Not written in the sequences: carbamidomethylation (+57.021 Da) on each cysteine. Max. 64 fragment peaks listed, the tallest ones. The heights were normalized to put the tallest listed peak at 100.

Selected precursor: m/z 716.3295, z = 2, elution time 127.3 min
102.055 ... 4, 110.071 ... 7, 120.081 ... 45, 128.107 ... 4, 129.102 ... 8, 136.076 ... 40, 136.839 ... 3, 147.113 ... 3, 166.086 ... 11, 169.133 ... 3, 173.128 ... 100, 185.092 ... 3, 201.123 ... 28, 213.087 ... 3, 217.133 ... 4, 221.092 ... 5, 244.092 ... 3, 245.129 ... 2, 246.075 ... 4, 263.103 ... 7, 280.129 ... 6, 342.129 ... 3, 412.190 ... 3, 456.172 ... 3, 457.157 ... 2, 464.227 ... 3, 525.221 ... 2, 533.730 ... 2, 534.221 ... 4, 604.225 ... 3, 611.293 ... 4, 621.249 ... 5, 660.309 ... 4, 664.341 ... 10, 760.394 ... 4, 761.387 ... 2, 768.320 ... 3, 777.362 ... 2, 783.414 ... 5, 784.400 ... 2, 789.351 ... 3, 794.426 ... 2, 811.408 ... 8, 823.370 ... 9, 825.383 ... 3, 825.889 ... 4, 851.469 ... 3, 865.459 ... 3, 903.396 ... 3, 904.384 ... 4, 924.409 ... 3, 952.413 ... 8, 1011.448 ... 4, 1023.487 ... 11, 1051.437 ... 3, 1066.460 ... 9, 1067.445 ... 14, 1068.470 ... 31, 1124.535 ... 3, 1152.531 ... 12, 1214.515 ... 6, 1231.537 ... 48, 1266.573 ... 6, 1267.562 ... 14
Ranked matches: {"SIYGSRFPDENF": "99%"}
Chemical formula: C65H90N16O21
Calculated mass: 1430.6466 Da
Error: -1.5 ppm
Share of listed intensity explained: 74%
Bond coverage: 8 of 11
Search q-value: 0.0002
From protein: Peptidyl-prolyl cis-trans isomerase F, mitochondrial (PPIF, P30405)
Taxon: Homo sapiens
Observed mass: 1430.644 Da
Residues whose order the peaks leave open: S1-I2, S5-R6, P8-D9
Peak annotations: 166.086 y1+ | 280.129 y2+ | 621.249 y5+ | 768.320 y6+ | 1011.448 y8+ | 1068.470 y9+ | 1231.537 y10+ | 201.123 b2+ | 664.341 b6+ | 811.408 b7+ | 1023.487 b9+ | 1152.531 b10+ | 1266.573 b11+ | 263.103 y2-NH3+ | 604.225 y5-NH3+ | 1051.437 y9-NH3+ | 1214.515 y10-NH3+ | 173.128 a2+ | 783.414 a7+ | 1124.535 a10+ | 185.092 internal PD-CO | 213.087 internal PD | 217.133 internal FP-CO | 221.092 internal YG | 244.092 internal EN | 245.129 internal FP | 342.129 internal PDE | 456.172 internal PDEN | 464.227 internal YGSR | 102.055 E immonium | 120.081 F immonium | 136.076 Y immonium

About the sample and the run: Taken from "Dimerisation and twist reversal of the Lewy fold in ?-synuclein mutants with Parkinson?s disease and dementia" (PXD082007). The biological source of the sample is Homo sapiens. Sample details: material: brain; extract: sarkosyl-insoluble fraction; method: label-free LC-MS/MS, Q Exactive Plus. The protease used was trypsin. Tandem mass spectra were obtained by HCD.